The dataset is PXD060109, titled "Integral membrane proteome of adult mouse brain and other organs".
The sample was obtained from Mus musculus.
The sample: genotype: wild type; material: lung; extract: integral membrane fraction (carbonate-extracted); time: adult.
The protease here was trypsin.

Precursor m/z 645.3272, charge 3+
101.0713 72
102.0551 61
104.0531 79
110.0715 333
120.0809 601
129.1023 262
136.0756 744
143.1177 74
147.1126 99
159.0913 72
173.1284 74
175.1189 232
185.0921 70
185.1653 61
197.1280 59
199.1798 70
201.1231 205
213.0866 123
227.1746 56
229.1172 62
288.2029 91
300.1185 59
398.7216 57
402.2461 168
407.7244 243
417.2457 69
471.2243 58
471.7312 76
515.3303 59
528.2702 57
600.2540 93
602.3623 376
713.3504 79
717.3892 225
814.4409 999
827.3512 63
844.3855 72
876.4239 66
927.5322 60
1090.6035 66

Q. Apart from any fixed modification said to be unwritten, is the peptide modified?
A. No modifications to list.

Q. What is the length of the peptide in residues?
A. Length: 17 residues.

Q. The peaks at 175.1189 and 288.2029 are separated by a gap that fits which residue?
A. With a residue mass of 113.0841, leucine or isoleucine (L/I) matches the gap of 113.0840.

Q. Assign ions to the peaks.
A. 101.0713 Imm-Q; 102.0551 Imm-E; 104.0531 Imm-M; 136.0756 Imm-Y; 175.1189 y1; 185.0921 PD-CO internal; 201.1231 a2; 213.0866 PD internal; 229.1172 b2; 288.2029 y2; 300.1185 PDS internal; 398.7216 y8-H2O²⁺; 402.2461 y4; 407.7244 y8²⁺; 515.3303 y5; 602.3623 y6; 713.3504 b6; 717.3892 y7; 814.4409 y8; 844.3855 b7; 927.5322 y9

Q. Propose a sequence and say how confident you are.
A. IDENQLMYLPDSIGGLR
Reliability: 99%

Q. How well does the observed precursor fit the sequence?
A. With a calculated m/z of 645.3278, the error comes to -0.9 ppm.

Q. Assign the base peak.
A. The signal at m/z 814.4409 corresponds to y8, namely the last 8 residues (PDSIGGLR), charge 1+.